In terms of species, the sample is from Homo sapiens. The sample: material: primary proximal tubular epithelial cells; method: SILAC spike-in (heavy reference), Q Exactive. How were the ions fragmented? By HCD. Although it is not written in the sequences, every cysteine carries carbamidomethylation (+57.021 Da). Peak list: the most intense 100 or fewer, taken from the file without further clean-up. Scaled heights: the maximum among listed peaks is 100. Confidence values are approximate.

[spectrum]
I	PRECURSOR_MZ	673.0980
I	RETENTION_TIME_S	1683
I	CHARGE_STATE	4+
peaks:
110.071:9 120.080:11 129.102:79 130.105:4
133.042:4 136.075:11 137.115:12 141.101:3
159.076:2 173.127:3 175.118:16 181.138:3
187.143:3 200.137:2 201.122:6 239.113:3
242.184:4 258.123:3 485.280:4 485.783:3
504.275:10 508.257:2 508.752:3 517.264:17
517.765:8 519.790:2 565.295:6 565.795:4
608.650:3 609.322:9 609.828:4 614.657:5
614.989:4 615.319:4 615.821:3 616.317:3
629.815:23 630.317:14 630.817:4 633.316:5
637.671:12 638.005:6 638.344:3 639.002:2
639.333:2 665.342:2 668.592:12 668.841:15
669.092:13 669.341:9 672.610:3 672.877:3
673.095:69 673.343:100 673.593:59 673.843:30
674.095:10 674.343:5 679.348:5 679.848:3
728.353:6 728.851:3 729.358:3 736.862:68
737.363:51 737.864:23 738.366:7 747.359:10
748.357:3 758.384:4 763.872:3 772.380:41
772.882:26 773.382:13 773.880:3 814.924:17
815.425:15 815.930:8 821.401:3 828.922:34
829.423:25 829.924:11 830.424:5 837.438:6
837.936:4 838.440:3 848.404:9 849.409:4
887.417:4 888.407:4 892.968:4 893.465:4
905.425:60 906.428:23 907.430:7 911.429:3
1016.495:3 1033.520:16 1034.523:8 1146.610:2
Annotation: y1 at 175.12 | y4 at 504.28 | y5 at 633.32 | y6 at 747.36 | y7 at 848.40 | y8 at 905.43 | y9 at 1033.52 | y9²⁺ at 517.26 | y10 at 1146.61 | y11²⁺ at 609.32 | y16²⁺ at 911.43 | b8²⁺ at 485.28 | b9²⁺ at 565.30 | b10²⁺ at 629.82 | b11²⁺ at 679.35 | b12²⁺ at 736.86 | b13²⁺ at 772.38 | b14²⁺ at 828.92 | b15²⁺ at 892.97 | b16³⁺ at 614.66 | b20³⁺ at 758.38 | y8-H2O at 887.42 | y8-NH3 at 888.41 | y9-NH3 at 1016.50 | y9-H2O²⁺ at 508.26 | y9-NH3²⁺ at 508.75 | b12-NH3²⁺ at 728.35 | b13-NH3²⁺ at 763.87 | prec-H2O⁴⁺ at 668.59 | prec-NH3⁴⁺ at 668.84 | prec⁴⁺ at 673.10 | internal-GT at 159.08 | internal-SL-CO at 173.13 | internal-SL at 201.12 | internal-LK at 242.18 | C(cam) immonium at 133.04 | b8²⁺ 13C at 485.78 | y9²⁺ 13C at 517.77 | b9²⁺ 13C at 565.80 | y11²⁺ 13C at 609.83 | b16³⁺ 13C at 614.99 | b16³⁺ 13C2 at 615.32 | b10²⁺ 13C at 630.32 | b10²⁺ 13C2 at 630.82 | prec-NH3⁴⁺ 13C at 669.09 | prec-NH3⁴⁺ 13C2 at 669.34 | prec⁴⁺ 13C at 673.34 | prec⁴⁺ 13C2 at 673.59 | prec⁴⁺ 13C3 at 673.84 | b11²⁺ 13C at 679.85 | b12-NH3²⁺ 13C at 728.85 | b12-NH3²⁺ 13C2 at 729.36 | b12²⁺ 13C at 737.36 | b12²⁺ 13C2 at 737.86 | b12²⁺ 13C3 at 738.37 | y6 13C at 748.36 | b13²⁺ 13C at 772.88 | b13²⁺ 13C2 at 773.38 | b13²⁺ 13C3 at 773.88 | b14²⁺ 13C at 829.42 | b14²⁺ 13C2 at 829.92 | b14²⁺ 13C3 at 830.42 | y7 13C at 849.41 | b15²⁺ 13C at 893.47 | y8 13C at 906.43 | y8 13C2 at 907.43 | y9 13C at 1034.52
Candidate: RRQVQSLTCEVDALKGTNESLER, very strong, 99%
Modifications: only the fixed ones
Matched intensity: 79%
Bonds covered: 15 of 22
Protein match: Vimentin (VIM, P08670)
Location: 320-342
Taxon: Homo sapiens
Observed mass: 2688.363 Da